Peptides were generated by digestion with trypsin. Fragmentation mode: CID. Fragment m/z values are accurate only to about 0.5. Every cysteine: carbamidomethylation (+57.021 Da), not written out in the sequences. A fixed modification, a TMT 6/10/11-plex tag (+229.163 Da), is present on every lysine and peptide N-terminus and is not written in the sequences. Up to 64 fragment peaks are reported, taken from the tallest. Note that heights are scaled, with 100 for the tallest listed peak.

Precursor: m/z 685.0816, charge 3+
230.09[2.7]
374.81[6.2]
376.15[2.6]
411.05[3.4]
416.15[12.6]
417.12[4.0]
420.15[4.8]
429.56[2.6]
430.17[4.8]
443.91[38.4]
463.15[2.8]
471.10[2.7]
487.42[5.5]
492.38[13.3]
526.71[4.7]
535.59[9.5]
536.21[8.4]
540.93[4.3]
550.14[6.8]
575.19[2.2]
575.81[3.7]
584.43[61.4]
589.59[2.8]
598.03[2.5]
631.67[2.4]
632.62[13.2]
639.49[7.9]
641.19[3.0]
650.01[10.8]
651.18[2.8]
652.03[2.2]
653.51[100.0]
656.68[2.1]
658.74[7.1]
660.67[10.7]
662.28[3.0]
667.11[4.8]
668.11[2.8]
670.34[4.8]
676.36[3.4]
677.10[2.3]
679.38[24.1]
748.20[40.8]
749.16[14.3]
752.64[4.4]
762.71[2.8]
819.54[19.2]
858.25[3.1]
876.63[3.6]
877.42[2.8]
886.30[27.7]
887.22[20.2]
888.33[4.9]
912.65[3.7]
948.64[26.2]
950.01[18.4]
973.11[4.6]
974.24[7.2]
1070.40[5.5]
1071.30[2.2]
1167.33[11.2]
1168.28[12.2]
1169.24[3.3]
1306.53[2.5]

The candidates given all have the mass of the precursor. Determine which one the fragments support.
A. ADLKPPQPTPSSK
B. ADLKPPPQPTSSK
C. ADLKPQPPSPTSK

Select B (ADLKPPPQPTSSK).

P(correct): 99%
Peaks accounted for:
ion	m/z
y1	376.15
y2	463.15
y3	550.14
y5	748.20
y8	1070.40
y8²⁺	535.59
y9	1167.33
y9²⁺	584.43
y10²⁺	762.71
y11²⁺	819.54
b2	416.15
b4	886.30
b4²⁺	443.91
b5²⁺	492.38
b8²⁺	653.51
b2 M+1	417.12
y5 M+1	749.16
b4 M+1	887.22
y8 M+1	1071.30